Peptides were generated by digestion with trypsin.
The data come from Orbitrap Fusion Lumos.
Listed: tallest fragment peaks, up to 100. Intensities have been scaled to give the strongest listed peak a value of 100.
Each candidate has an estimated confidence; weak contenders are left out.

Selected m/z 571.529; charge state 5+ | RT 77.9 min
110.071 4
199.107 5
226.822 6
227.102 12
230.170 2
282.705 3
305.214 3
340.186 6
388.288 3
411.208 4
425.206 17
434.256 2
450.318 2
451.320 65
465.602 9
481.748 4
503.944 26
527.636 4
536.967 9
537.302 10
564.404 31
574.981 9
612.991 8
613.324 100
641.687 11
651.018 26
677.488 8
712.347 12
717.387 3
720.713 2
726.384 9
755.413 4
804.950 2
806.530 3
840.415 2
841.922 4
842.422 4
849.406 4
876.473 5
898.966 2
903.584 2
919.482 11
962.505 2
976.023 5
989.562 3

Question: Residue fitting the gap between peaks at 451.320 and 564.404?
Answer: Delta = 113.084; match: leucine or isoleucine (L/I) (residue mass 113.084).

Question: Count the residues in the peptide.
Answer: Residues: 16.

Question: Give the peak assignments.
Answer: {"451.320": "y1", "564.404": "y2", "282.705": "y2^2+", "677.488": "y3", "806.530": "y4", "903.584": "y5", "434.256": "b1", "712.347": "b3", "849.406": "b4", "425.206": "b4^2+", "481.748": "b5^2+", "465.602": "b6^3+", "755.413": "b7^2+", "503.944": "b7^3+", "804.950": "b8^2+", "536.967": "b8^3+", "574.981": "b9^3+", "919.482": "b10^2+", "613.324": "b10^3+", "976.023": "b11^2+", "651.018": "b11^3+", "726.384": "b13^3+", "199.107": "int PE-CO", "227.102": "int PE", "340.186": "int LPE", "110.071": "immonium H", "305.214": "intact tag", "537.302": "b8^3+ isotope"}

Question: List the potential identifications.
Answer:
1. [+304.2071]-EYDHIK[+304.2071]DVNDLPELLK[+304.2071] | almost certain, 99%